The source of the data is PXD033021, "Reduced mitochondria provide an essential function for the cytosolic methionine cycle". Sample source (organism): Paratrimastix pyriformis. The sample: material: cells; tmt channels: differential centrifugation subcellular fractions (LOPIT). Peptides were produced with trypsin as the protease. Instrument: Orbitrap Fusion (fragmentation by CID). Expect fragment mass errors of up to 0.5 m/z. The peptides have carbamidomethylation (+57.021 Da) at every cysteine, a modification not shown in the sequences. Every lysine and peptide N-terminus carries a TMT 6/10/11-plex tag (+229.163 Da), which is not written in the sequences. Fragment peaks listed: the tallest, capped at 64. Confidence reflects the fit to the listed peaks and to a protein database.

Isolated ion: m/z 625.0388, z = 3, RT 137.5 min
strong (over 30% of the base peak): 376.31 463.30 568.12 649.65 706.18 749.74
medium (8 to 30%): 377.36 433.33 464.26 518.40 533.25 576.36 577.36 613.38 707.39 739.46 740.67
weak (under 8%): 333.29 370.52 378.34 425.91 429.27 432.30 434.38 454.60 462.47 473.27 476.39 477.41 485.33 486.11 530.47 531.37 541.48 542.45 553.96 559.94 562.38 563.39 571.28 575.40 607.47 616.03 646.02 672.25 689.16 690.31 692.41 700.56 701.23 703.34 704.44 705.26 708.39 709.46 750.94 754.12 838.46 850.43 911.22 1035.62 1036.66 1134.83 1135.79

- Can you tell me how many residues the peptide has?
  It has 12 residues.

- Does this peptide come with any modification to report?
  None to report.

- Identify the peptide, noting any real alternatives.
  FVVQFGQVYISK
Match confidence: firm
Runners-up: none in contention

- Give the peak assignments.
  376.31 y1
463.30 y2
576.36 y3
739.46 y4
838.46 y5
476.39 b2
575.40 b3
850.43 b5
1035.62 b7
518.40 b7^2
568.12 b8^2
706.18 b10^2
749.74 b11^2
649.65 b9^2 or y9^2
377.36 y1 13C
464.26 y2 13C
477.41 b2 13C
577.36 y3 13C
1036.66 b7 13C

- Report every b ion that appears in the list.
  b2, b3, b5, b7, b8, b10 and b11.

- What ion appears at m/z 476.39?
  m/z 476.39 is b2: the first 2 residues (FV), charge 1+.